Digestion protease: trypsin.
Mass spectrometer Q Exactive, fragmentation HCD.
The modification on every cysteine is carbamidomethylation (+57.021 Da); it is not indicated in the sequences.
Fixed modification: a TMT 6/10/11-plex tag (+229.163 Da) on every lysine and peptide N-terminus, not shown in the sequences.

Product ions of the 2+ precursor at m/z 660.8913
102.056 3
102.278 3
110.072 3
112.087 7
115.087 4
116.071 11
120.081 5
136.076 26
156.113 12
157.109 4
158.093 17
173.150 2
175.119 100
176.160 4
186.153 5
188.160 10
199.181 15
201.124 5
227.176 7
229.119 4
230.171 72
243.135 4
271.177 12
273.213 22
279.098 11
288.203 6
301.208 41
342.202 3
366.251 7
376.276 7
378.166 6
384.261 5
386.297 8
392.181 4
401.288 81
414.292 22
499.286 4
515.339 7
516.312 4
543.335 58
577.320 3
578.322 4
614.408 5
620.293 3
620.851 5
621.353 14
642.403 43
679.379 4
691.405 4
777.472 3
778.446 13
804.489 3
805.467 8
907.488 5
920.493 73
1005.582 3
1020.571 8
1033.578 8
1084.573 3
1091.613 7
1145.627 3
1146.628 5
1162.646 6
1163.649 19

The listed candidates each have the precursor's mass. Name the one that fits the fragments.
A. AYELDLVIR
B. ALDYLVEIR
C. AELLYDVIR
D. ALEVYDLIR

D

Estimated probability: 99%
Explained peaks:
175.119 → y1
288.203 → y2
401.288 → y3
516.312 → y4
679.379 → y5
778.446 → y6
907.488 → y7
1020.571 → y8
301.208 → b1
414.292 → b2
543.335 → b3
642.403 → b4
805.467 → b5
920.493 → b6
1033.578 → b7
157.109 → y1-H2O
158.093 → y1-NH3
271.177 → y2-NH3
384.261 → y3-NH3
499.286 → y4-NH3
273.213 → a1
386.297 → a2
515.339 → a3
614.408 → a4
777.472 → a5
1005.582 → a7
199.181 → internal-LI-CO
201.124 → internal-EV-CO
227.176 → internal-LI
229.119 → internal-EV
243.135 → internal-LE
279.098 → internal-YD
342.202 → internal-LEV
378.166 → internal-VYD
392.181 → internal-EVY
102.056 → imm(E)
112.087 → imm(R-NH3)
136.076 → imm(Y)
230.171 → whole tag